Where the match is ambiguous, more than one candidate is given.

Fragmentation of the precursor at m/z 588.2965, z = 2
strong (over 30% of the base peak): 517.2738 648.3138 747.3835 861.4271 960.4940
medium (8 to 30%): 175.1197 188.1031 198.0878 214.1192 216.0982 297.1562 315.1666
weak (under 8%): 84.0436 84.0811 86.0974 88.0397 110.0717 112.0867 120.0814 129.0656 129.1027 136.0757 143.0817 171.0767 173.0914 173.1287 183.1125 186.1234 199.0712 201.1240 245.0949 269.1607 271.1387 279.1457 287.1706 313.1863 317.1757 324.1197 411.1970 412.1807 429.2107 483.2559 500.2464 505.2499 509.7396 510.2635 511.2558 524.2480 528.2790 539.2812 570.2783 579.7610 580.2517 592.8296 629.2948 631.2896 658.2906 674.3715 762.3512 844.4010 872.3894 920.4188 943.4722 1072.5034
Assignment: NTVNVMPSASR
Conf.: 0.99
PTMs: none | Monoisotopic mass: 1174.5765 Da | Precursor mass error: +1.7 ppm | Matched intensity: 79% | Bond coverage: 6 of 10 | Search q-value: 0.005 | Order not fixed by the main ion series: N1-T2, P7-S10
Interpreted peaks: y1 +R at 175.12; y5 at 517.27; y6 +M at 648.31; y7 +V at 747.38; y8 +N at 861.43; y9 +V at 960.49; b2 +NT at 216.10; b3 +V at 315.17; b4 +N at 429.21; b5 +V at 528.28; y5-NH3 at 500.25; y6-NH3 at 631.29; y8-NH3 at 844.40; y9-NH3 at 943.47; b2-H2O at 198.09; b2-NH3 at 199.07; b3-H2O at 297.16; b4-H2O at 411.20; b4-NH3 at 412.18; b5-H2O at 510.26; b5-NH3 at 511.26; a2 at 188.10; a3 at 287.17; int TV-CO at 173.13; int TV-H2O at 183.11; int VN-CO at 186.12; int TV at 201.12; int VN at 214.12; int VNV at 313.19; immonium R-NH3 at 112.09

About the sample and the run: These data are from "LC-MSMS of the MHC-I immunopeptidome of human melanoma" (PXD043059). Species sampled: Homo sapiens. The peptides under study were measured in the absence of a protease digestion step. Mass spectrometer: orbitrap.